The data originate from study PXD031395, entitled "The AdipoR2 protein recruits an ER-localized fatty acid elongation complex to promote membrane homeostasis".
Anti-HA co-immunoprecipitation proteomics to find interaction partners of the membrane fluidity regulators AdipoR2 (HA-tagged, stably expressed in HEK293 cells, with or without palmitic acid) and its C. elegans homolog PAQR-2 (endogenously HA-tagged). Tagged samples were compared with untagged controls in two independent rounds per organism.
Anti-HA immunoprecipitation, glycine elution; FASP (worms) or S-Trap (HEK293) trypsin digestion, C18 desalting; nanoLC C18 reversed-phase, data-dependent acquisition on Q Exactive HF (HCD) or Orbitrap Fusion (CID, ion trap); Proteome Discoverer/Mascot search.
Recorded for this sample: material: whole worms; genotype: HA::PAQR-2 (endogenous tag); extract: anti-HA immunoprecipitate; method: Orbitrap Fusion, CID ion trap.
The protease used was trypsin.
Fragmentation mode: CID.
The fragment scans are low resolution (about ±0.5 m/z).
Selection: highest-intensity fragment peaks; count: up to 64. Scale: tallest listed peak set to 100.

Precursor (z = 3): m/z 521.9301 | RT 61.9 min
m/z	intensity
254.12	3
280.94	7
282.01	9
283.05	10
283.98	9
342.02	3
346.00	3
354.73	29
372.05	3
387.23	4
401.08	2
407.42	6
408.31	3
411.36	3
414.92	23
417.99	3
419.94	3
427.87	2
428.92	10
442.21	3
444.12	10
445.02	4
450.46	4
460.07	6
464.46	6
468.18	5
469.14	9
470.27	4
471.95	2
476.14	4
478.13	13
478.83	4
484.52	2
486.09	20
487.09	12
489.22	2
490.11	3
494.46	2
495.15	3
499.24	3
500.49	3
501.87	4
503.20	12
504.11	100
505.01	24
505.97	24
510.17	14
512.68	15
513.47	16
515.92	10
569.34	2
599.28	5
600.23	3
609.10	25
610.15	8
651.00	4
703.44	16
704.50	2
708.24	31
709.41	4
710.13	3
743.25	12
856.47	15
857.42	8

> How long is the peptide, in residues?
14 residues in total.

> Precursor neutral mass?
1562.768 Da, calculated as (m/z − 1.00728) × 3.

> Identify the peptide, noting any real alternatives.
ASDIKDLIVC[+45.9877]DTPK
Confidence: 0.99
Also possible: none in contention

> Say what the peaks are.
* 460.07 = y4
* 609.10 = y5
* 708.24 = y6
* 354.73 = y6++
* 703.44 = y12++
* 743.25 = b7
* 856.47 = b8
* 428.92 = b8++
* 478.13 = b9++
* 469.14 = b9-H2O++ or y12+++
* 515.92 = precursor-H2O+++
* 857.42 = b8 M+1

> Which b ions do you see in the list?
b7, b8 and b9.

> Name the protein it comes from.
Protein LSM14 homolog car-1 (car-1, Q9XW17, Caenorhabditis elegans), residues 69 to 82.